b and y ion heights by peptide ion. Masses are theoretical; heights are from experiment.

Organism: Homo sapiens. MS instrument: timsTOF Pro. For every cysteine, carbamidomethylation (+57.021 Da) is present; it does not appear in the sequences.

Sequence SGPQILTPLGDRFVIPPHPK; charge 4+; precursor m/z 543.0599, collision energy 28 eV
244.166	999	y2
370.172	825	b4
381.224	476	y3
478.277	813	y4
483.256	581	b5
575.330	105	y5
596.340	837	b6
736.922	627	y13++

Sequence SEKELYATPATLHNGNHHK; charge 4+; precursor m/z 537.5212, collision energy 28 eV
284.172	325	y2
411.206	523	b7++
421.231	438	y3
461.729	645	b8++
474.219	108	b4
478.744	302	y8++
529.268	485	y9++
564.786	999	y10++
587.304	306	b5
592.295	269	y5
613.313	599	y11++
663.837	358	y12++
706.338	236	y6
721.370	316	b13++
750.367	42	b6
821.404	443	b7
843.397	250	y7
922.452	245	b8
956.481	170	y8

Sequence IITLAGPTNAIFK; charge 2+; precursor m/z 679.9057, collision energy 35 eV
227.175	204	b2
294.181	399	y2
328.223	279	b3
407.265	214	y3
441.307	262	b4
478.302	508	y4
512.344	220	b5
569.366	90	b6
592.345	290	y5
693.393	23	y6
790.446	560	y7
847.467	999	y8
918.504	466	y9
1031.588	174	y10
1132.636	380	y11
1245.720	151	y12

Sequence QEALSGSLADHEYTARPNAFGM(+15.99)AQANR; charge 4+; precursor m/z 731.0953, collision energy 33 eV
258.108	503	b2
329.146	429	b3
442.230	674	b4
488.258	688	y4
529.262	533	b5
555.265	718	b11++
559.295	533	y5
674.831	925	y12++
710.349	999	y13++
763.352	259	y7
842.405	836	y15++
865.411	555	b16++
906.926	829	y16++
910.420	451	y8
975.455	392	y17++
981.457	274	y9
1032.969	659	y18++
1108.522	703	b21++
1168.545	363	y21++
1192.553	355	y11
1197.056	584	y22++

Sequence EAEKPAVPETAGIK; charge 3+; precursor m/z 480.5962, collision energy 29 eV
317.218	547	y3
358.203	619	y7++
388.255	896	y4
458.225	436	b4
476.243	389	b9++
489.303	817	y5
491.782	587	y10++
555.277	476	b5
562.285	365	b11++
618.346	484	y6
620.351	856	y12++
626.314	999	b6
715.398	999	y7
814.467	238	y8
982.557	357	y10

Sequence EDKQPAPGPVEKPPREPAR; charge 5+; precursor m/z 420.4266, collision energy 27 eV
343.209	294	y3
363.206	470	y6++
373.172	203	b3
411.733	582	y7++
475.780	475	y8++
501.230	999	b4
540.301	684	y9++
589.836	513	y10++
598.283	454	b5
638.362	470	y11++
666.873	619	y12++
822.458	363	y7
1079.596	278	y9

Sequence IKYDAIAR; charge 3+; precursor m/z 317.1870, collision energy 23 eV
246.156	649	y2
359.240	947	y3
405.250	886	b3
430.277	999	y4
545.304	577	y5
708.367	443	y6

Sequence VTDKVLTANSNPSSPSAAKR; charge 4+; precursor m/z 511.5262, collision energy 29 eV
315.190	362	y6++
374.251	545	y3
402.222	600	y8++
444.245	429	b4
445.288	693	y4
450.749	999	y9++
515.282	638	b10++
532.320	472	y5
629.373	858	y6
656.398	429	b6
664.346	227	b13++
716.405	270	y7
803.437	227	y8
828.483	190	b8
835.423	233	b17++
900.490	288	y9
942.525	405	b9

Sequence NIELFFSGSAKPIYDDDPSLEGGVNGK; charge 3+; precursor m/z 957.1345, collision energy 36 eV
318.177	329	y3
357.177	840	b3
470.261	999	b4
474.267	227	y5
479.254	394	y10++
531.289	296	y6
617.329	321	b5
646.338	366	b12++
651.794	329	y13++
764.398	272	b6
773.415	366	y8
838.394	268	y16++
851.430	296	b7
860.447	284	y9
899.438	500	b16++
902.442	276	y17++
908.451	41	b8
937.960	329	y18++
956.952	329	b17++
957.500	357	y10
981.476	268	y19++
1005.478	292	b18++
1009.987	244	y20++
1053.503	390	y21++
1066.520	300	b10
1072.527	223	y11
1105.536	268	b20++
1127.037	215	y22++
1200.571	37	y23++
1257.113	260	y24++
1321.635	313	y25++
1362.145	199	b26++
1404.752	106	b13

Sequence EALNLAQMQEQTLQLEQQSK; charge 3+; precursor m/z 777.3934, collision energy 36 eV
234.145	48	y2
314.171	294	b3
362.203	326	y3
428.214	185	b4
487.269	326	y8++
490.262	657	y4
537.793	399	y9++
541.298	524	b5
601.822	415	y10++
612.335	487	b6
619.305	677	y5
730.373	270	y12++
732.389	890	y6
740.394	471	b7
795.893	302	y13++
860.447	999	y7
871.434	254	b8
895.441	298	y15++
951.983	133	y16++
973.531	379	y8
999.493	411	b9
1074.579	238	y9